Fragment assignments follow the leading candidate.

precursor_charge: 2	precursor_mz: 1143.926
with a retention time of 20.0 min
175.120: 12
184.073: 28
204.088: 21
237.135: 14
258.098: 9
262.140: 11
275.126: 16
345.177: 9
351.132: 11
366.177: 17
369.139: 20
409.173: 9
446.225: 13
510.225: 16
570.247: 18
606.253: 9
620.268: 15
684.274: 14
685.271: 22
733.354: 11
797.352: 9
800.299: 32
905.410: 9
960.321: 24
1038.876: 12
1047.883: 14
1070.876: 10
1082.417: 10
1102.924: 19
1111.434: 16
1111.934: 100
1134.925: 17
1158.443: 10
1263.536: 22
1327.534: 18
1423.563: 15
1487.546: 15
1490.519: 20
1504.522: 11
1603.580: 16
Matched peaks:
262.140: y(2)
409.173: y(3)
510.225: y(4)
684.274: y(5)
797.352: y(6)
1327.534: y(11)
1487.546: y(12)
570.247: b(5)
685.271: b(6)
800.299: b(7)
960.321: b(8)
1158.443: b(10)
1490.519: b(13)
1603.580: b(14)
1070.876: b(18)^2
345.177: y(3)-CH4SO
446.225: y(4)-CH4SO
620.268: y(5)-CH4SO
733.354: y(6)-CH4SO
1111.434: y(9)-H2O
1263.536: y(11)-CH4SO
1423.563: y(12)-CH4SO
1111.934: precursor-CH4SO^2
1134.925: precursor-H2O^2
Best candidate: KSC[Carbamidomethyl]GHDDC[Carbamidomethyl]PTC[Carbamidomethyl]GDIC[Propionamide]TM[Oxidation]DK [probable, 90%]
Modifications: carbamidomethylation on C3, carbamidomethylation on C8, carbamidomethylation on C11, propionamide on C15 and oxidation on M17
Calculated monoisotopic mass: 2285.8480 Da
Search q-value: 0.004
Measured neutral mass: 2285.837 Da

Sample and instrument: In terms of species, the sample is from Trichuris suis. The study characterises N-glycans of the porcine whipworm Trichuris suis and tests their recognition by lectins, C-reactive protein and infected pig sera using a natural glycan microarray. The deposited LC-MS/MS run is a proteomic identification of a selected SDS-PAGE gel band from worm material. The enzyme used for digestion was trypsin. Instrument: Q Exactive.